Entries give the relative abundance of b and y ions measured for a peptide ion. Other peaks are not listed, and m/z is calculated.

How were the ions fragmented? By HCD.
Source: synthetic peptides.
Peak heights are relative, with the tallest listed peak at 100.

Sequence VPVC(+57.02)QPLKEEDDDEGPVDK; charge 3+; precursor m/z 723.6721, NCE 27
147.11 19 (y1)
197.13 75 (b2)
262.14 43 (y2)
296.20 21 (b3)
361.21 2 (y3)
456.23 11 (b4)
458.26 12 (y4)
515.28 43 (y5)
526.28 18 (b9 2+)
584.29 37 (b5)
590.81 20 (b10 2+)
624.25 3 (y11 2+)
644.33 38 (y6)
648.32 25 (b11 2+)
681.34 3 (b6)
688.30 30 (y12 2+)
705.83 17 (b12 2+)
744.84 4 (y13 2+)
759.35 23 (y7)
763.35 21 (b13 2+)
793.37 71 (y14 2+)
794.42 36 (b7)
827.87 5 (b14 2+)
856.38 10 (b15 2+)
857.39 17 (y15 2+)
874.38 29 (y8)
904.90 6 (b16 2+)
922.52 7 (b8)
937.41 97 (y16 2+)
954.44 8 (b17 2+)
986.94 100 (y17 2+)
989.41 27 (y9)
1011.95 9 (b18 2+)
1035.47 85 (y18 2+)
1051.56 1 (b9)
1118.45 19 (y10)
1247.49 20 (y11)
1375.59 5 (y12)
1585.72 5 (y14)

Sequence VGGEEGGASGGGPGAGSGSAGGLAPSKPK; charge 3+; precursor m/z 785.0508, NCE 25
147.11 2 (y1)
157.10 9 (b2)
214.12 10 (b3)
244.17 12 (y2)
343.16 12 (b4)
427.76 5 (y9 2+)
459.29 2 (y4)
463.28 4 (y10 2+)
472.20 12 (b5)
506.79 4 (y11 2+)
535.30 5 (y12 2+)
556.35 27 (y5)
586.25 4 (b7)
607.33 8 (y14 2+)
627.38 15 (y6)
657.28 12 (b8)
719.89 12 (y17 2+)
740.47 2 (y7)
744.32 7 (b9)
748.40 16 (y18 2+)
776.91 22 (y19 2+)
797.49 7 (y8)
801.34 3 (b10)
805.42 37 (y20 2+)
848.93 60 (y21 2+)
854.51 22 (y9)
858.36 3 (b11)
884.45 19 (y22 2+)
912.96 100 (y23 2+)
915.38 4 (b12)
925.55 8 (y10)
941.47 70 (y24 2+)
1006.00 29 (y25 2+)
1069.45 3 (b14)
1070.52 6 (y26 2+)
1099.03 24 (y27 2+)
1127.54 4 (y28 2+)
1140.49 5 (b15)
1213.65 8 (y14)

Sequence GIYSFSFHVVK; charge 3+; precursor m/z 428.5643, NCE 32
147.11 50 (y1)
171.11 39 (b2)
173.13 2 (y3 2+)
241.66 4 (y4 2+)
246.18 34 (y2)
315.19 3 (y5 2+)
334.18 2 (b3)
345.25 25 (y3)
358.71 13 (y6 2+)
432.24 33 (y7 2+)
475.76 23 (y8 2+)
482.31 51 (y4)
557.29 9 (y9 2+)
629.38 42 (y5)
716.41 100 (y6)
863.48 63 (y7)
950.51 66 (y8)

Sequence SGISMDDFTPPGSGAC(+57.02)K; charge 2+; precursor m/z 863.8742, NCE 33
145.06 1 (b2)
147.11 1 (y1)
258.14 6 (b3)
307.14 4 (y2)
345.18 6 (b4)
378.18 1 (y3)
387.18 1 (y8 2+)
435.20 4 (y4)
476.22 1 (b5)
522.23 3 (y5)
579.26 7 (y6)
591.24 2 (b6)
676.31 19 (y7)
706.27 2 (b7)
773.36 100 (y8)
853.34 1 (b8)
874.41 15 (y9)
954.39 1 (b9)
1021.48 5 (y10)
1136.50 5 (y11)
1251.53 7 (y12)
1382.57 2 (y13)
1469.60 3 (y14)

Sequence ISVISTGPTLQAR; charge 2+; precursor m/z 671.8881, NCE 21
175.12 4 (y1)
201.12 10 (b2)
246.16 7 (y2)
300.19 50 (b3)
343.20 1 (y6 2+)
374.21 12 (y3)
413.28 41 (b4)
422.24 2 (y8 2+)
465.75 4 (y9 2+)
487.30 3 (y4)
500.31 10 (b5)
522.30 15 (y10 2+)
571.83 24 (y11 2+)
588.35 1 (y5)
601.36 8 (b6)
615.35 7 (y12 2+)
658.38 10 (b7)
685.40 62 (y6)
742.42 76 (y7)
843.47 46 (y8)
856.48 1 (b9)
930.50 100 (y9)
969.56 2 (b10)
1043.58 32 (y10)
1097.62 2 (b11)
1142.65 4 (y11)
1168.66 1 (b12)
1229.68 2 (y12)

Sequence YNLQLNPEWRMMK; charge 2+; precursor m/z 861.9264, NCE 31
147.11 9 (y1)
278.11 88 (b2)
278.15 5 (y2)
391.20 35 (b3)
489.24 5 (y7 2+)
519.26 21 (b4)
565.29 14 (y4)
632.34 12 (b5)
657.83 8 (b10 2+)
666.83 7 (y10 2+)
723.37 21 (y11 2+)
746.38 7 (b6)
751.37 25 (y5)
780.39 5 (y12 2+)
880.42 3 (y6)
977.47 100 (y7)
1091.51 66 (y8)
1204.60 47 (y9)
1314.66 2 (b10)
1332.66 19 (y10)
1445.70 9 (b11)
1445.74 9 (y11)
1576.74 2 (b12)

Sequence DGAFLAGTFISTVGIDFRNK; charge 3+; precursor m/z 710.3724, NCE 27
147.11 2 (y1)
173.06 16 (b2)
244.09 46 (b3)
261.16 9 (y2)
391.16 22 (b4)
504.25 8 (b5)
564.33 5 (y4)
575.28 8 (b6)
625.35 4 (y11 2+)
679.35 5 (y5)
698.88 7 (y12 2+)
749.41 9 (y13 2+)
777.92 55 (y14 2+)
792.44 3 (y6)
813.44 100 (y15 2+)
849.46 16 (y7)
869.98 54 (y16 2+)
943.51 30 (y17 2+)
948.53 3 (y8)
1049.57 4 (y9)
1136.61 10 (y10)

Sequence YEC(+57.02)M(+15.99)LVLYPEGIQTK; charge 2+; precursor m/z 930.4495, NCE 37
147.11 6 (y1)
248.16 15 (y2)
293.11 23 (b2)
376.22 28 (y3)
453.14 31 (b3)
489.30 8 (y4)
546.32 32 (y5)
600.18 11 (b4)
675.37 8 (y6)
713.26 6 (b5)
772.42 100 (y7)
812.33 2 (b6)
935.48 29 (y8)
1048.57 15 (y9)
1147.64 7 (y10)
1260.72 3 (y11)

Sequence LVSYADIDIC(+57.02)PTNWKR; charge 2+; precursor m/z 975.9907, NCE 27
175.12 31 (y1)
213.16 22 (b2)
300.19 20 (b3)
534.29 10 (b5)
649.32 24 (b6)
651.83 10 (y10 2+)
709.35 9 (y11 2+)
744.87 15 (y12 2+)
801.44 92 (y6)
826.40 24 (y13 2+)
869.91 92 (y14 2+)
877.43 26 (b8)
961.47 85 (y7)
1074.55 58 (y8)
1189.58 100 (y9)
1302.66 37 (y10)
1417.69 61 (y11)
1488.73 42 (y12)
1651.79 8 (y13)
1738.82 23 (y14)

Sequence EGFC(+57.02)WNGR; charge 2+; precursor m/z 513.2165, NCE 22
175.12 5 (y1)
187.07 10 (b2)
232.14 28 (y2)
334.14 7 (b3)
346.18 61 (y3)
346.65 38 (y5 2+)
420.18 41 (y6 2+)
448.70 7 (y7 2+)
494.17 5 (b4)
532.26 100 (y4)
692.29 47 (y5)
839.36 7 (y6)
896.38 2 (y7)

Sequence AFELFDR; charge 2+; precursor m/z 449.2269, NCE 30
175.12 23 (y1)
219.11 34 (b2)
290.15 9 (y2)
348.16 9 (b3)
413.71 3 (y6 2+)
437.21 30 (y3)
550.30 50 (y4)
679.34 100 (y5)
826.41 6 (y6)

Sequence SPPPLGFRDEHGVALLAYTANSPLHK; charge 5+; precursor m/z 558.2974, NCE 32
147.11 24 (y1)
185.09 40 (b2)
247.66 6 (y4 2+)
284.17 25 (y2)
291.17 5 (y5 2+)
348.20 16 (y6 2+)
383.71 12 (y7 2+)
397.26 4 (y3)
411.87 8 (b11 3+)
430.88 20 (b12 3+)
434.24 13 (y8 2+)
463.90 29 (b13 3+)
484.25 8 (b9 2+)
487.58 100 (b14 3+)
494.31 46 (y4)
515.77 11 (y9 2+)
525.28 98 (b15 3+)
551.29 11 (y10 2+)
562.97 44 (b16 3+)
581.34 31 (y5)
586.65 37 (b17 3+)
607.66 6 (y17 3+)
607.83 5 (y11 2+)
617.30 7 (b11 2+)
645.81 11 (b12 2+)
664.37 4 (y12 2+)
695.38 98 (y6)
696.37 40 (b7)
698.37 4 (b20 3+)
730.87 36 (b14 2+)
765.39 5 (b22 3+)
766.42 48 (y7)
787.41 71 (b15 2+)
843.95 26 (b16 2+)
867.47 33 (y8)
868.46 14 (y24 3+)
879.47 37 (b17 2+)
1030.53 9 (y9)
1101.57 7 (y10)

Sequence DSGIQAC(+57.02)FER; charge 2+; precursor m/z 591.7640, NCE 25
175.12 5 (y1)
203.07 6 (b2)
260.09 29 (b3)
304.16 4 (y2)
373.17 21 (b4)
405.68 11 (y6 2+)
451.23 8 (y3)
462.22 6 (y7 2+)
490.73 5 (y8 2+)
501.23 6 (b5)
534.25 3 (y9 2+)
572.27 5 (b6)
611.26 23 (y4)
682.30 56 (y5)
732.30 1 (b7)
810.36 100 (y6)
879.37 1 (b8)
923.44 5 (y7)
980.46 11 (y8)
1008.41 1 (b9)